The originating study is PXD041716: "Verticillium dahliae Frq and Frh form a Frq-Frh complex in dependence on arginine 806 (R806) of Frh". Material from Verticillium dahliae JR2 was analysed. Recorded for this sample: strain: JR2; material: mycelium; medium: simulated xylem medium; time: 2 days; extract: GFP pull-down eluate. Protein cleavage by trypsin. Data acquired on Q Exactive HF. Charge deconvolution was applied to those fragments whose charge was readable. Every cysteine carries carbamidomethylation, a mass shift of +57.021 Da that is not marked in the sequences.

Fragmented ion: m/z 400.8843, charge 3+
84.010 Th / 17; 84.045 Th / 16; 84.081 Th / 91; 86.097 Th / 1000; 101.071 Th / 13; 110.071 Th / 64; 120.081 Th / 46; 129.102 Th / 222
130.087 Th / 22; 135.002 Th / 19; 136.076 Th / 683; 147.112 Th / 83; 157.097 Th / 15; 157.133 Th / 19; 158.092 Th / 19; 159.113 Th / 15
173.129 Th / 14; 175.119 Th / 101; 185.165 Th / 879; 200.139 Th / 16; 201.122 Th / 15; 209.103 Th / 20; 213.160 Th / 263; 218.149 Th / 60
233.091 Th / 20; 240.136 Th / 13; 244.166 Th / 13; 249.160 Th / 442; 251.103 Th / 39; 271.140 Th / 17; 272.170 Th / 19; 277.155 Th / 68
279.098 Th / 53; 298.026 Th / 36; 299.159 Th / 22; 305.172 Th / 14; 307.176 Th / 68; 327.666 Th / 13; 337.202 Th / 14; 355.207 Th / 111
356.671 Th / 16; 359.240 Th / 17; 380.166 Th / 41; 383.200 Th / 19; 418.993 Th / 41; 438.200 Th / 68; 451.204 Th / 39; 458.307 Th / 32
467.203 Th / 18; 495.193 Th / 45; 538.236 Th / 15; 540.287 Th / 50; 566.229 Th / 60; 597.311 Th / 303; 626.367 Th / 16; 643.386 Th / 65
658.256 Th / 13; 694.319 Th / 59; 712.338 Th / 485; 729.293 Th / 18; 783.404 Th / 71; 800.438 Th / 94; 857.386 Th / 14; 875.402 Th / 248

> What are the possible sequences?
LVLYDGGQHAK - near certain, 99%

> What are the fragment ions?
imm. Q-NH3 (84.045); imm. K-NH3 (84.081); imm. L/I (86.097); imm. Q (101.071); imm. H (110.071); y1-H2O (129.102); y1-NH3 (130.087); imm. Y (136.076); y1 (147.112); a2 (185.165); y2-H2O (200.139); y2-NH3 (201.122); HA internal (209.103); b2 (213.160); y2 (218.149); LY-CO internal (249.160); YD-CO internal (251.103); LY internal (277.155); YD internal (279.098); y6²⁺ (299.159); y3 (355.207); y7²⁺ (356.671); GGQH internal (380.166); y8²⁺ (438.200); y5 (540.287); y6 (597.311); y7-H2O (694.319); y7 (712.338); y8-H2O (857.386); y8 (875.402)

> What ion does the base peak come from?
The peak at m/z 86.097 is assigned to imm. L/I, which represents the immonium ion of leucine or isoleucine.

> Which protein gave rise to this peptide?
Formate dehydrogenase (BJF96_g1329, A0AA44WQ41), residues 6 to 16; the same sequence is also encoded elsewhere (other genes: 1).

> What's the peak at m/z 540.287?
m/z 540.287 is identified as y5, representing the last 5 residues (GQHAK), charge 1+.

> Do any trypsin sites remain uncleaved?
No, none.